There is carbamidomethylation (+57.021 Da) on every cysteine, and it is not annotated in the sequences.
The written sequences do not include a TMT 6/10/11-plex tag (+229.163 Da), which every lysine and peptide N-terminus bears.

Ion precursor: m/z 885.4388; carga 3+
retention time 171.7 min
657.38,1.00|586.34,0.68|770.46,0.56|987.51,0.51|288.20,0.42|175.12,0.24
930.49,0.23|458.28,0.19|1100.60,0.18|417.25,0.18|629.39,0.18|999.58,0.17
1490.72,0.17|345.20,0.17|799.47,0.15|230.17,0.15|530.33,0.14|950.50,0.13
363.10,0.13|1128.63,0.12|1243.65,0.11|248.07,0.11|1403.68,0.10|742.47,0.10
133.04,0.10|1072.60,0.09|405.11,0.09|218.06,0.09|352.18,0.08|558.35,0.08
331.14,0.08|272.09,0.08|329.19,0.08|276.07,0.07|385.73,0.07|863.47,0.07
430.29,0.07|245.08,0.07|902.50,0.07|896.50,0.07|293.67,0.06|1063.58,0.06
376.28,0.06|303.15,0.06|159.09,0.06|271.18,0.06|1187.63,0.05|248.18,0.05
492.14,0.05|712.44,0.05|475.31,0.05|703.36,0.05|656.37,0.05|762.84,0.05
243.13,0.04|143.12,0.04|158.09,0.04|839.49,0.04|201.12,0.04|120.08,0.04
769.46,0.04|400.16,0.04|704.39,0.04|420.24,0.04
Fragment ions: 175.12 -> y1 +R | 288.20 -> y2 +L | 417.25 -> y3 +E | 530.33 -> y4 +L | 863.47 -> y7 +SM(+15.99)V | 950.50 -> y8 +S | 1063.58 -> y9 +L | 345.20 -> b1 +D | 458.28 -> b2 +L | 586.34 -> b3 +Q | 657.38 -> b4 +A | 770.46 -> b5 +I | 930.49 -> b6 +C | 987.51 -> b7 +G | 1100.60 -> b8 +I | 1187.63 -> b9 +S | 158.09 -> y1-NH3 | 271.18 -> y2-NH3 | 712.44 -> y6-CH4SO | 799.47 -> y7-CH4SO | 999.58 -> y9-CH4SO | 1128.63 -> y10-CH4SO | 1243.65 -> y11-CH4SO | 1403.68 -> y12-CH4SO | 1490.72 -> y13-CH4SO | 430.29 -> a2 | 558.35 -> a3 | 629.39 -> a4 | 742.47 -> a5 | 902.50 -> a6 | 1072.60 -> a8 | 201.12 -> internal IS | 218.06 -> internal CG | 243.13 -> internal EL | 245.08 -> internal DE | 248.07 -> internal SC | 276.07 -> internal CD | 331.14 -> internal ICG | 363.10 -> internal SCD | 405.11 -> internal CDE | 492.14 -> internal SCDE | 133.04 -> Imm-C(cam) | 230.17 -> whole tag
Candidate: DLQAICGISCDELSSM(+15.99)VLELR (almost certain)
Modified residues: oxidation on M16 | Monoisotopic mass: 2653.2964 Da | Share of listed intensity explained: 87% | Protein's organism: Homo sapiens | Observed mass: 2653.295 Da

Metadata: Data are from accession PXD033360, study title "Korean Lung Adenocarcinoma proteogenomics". The sample was sourced from Homo sapiens. Experimental condition: material: lung tissue; clinical group: never-smoker lung adenocarcinoma without EGFR or ALK alteration; extract: tryptic peptides, high-pH reversed-phase fraction, global proteome; fraction: 14. Protease: trypsin. Instrument: Q Exactive (fragmentation by HCD).